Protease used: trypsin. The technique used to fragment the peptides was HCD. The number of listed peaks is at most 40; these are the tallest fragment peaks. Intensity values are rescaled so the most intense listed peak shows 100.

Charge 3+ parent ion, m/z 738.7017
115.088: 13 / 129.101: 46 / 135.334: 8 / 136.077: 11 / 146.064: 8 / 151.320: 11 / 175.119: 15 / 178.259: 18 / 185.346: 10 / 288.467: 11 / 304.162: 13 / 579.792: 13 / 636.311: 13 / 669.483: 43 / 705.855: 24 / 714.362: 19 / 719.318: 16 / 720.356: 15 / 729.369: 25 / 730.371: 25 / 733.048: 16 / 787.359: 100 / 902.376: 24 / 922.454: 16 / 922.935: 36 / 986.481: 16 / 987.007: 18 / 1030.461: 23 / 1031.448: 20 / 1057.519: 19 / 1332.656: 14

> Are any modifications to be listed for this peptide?
Yes. Modification(s): acetylation on the N-terminus.

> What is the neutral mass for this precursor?
Take the m/z, subtract 1.00728, multiply what remains by 3, and you get 2213.083 Da.

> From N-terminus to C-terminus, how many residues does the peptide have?
It has 18 residues.

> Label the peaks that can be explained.
175.119 (y1 +R) | 304.162 (y2 +E) | 787.359 (y6) | 902.376 (y7 +D) | 1030.461 (y8 +Q) | 636.311 (y10(2+) +IK) | 729.369 (y12(2+) +VS) | 922.454 (y15(2+) +EEQ) | 986.481 (y16(2+) +K) | 714.362 (b12(2+)) | 720.356 (y12-18(2+)) | 705.855 (b12-17(2+))

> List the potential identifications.
(+42.01)-SLKEEQVSIKQDPEQEER
Reliability: 0.99

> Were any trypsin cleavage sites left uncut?
2 missed, following K3 and K10.

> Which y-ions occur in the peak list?
y1, y2, y6, y7, y8, y10, y12, y15 and y16.

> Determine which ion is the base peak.
What appears at m/z 787.359 is y6, namely the last 6 residues (PEQEER), charge 1+.